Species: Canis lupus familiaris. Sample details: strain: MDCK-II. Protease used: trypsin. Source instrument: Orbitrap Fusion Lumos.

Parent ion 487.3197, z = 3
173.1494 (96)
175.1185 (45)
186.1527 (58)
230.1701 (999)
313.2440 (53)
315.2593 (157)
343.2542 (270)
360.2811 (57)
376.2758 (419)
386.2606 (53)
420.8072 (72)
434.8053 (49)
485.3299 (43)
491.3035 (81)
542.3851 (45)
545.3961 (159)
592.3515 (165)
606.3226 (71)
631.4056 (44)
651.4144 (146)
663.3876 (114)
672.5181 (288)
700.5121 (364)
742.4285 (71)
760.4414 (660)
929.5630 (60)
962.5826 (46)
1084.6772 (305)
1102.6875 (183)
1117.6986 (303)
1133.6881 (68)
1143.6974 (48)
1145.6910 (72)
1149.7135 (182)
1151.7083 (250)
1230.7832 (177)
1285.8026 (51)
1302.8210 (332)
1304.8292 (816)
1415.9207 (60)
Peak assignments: 230.1701 tag ion, 315.2593 a1, 343.2542 b1, 376.2758 y1, 434.8053 b4²⁺, 485.3299 b5²⁺, 491.3035 y2, 592.3515 y3, 663.3876 y4, 672.5181 a2, 700.5121 b2, 742.4285 y5-H2O, 760.4414 y5, 1084.6772 b6, 1117.6986 y6
Rank 1: [TMT6plex]-LK[TMT6plex]PATDK[TMT6plex] [high, 99%]
Modified residues: a TMT 6/10/11-plex tag on the N-terminus, a TMT 6/10/11-plex tag on K2 and a TMT 6/10/11-plex tag on K7 | Mass error: -0.4 ppm | Bond coverage: 6 of 6 | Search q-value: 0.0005 | From protein: Calpastatin (CAST, A0A8C0N720) | Protein positions: 431-437 | Organism: Canis lupus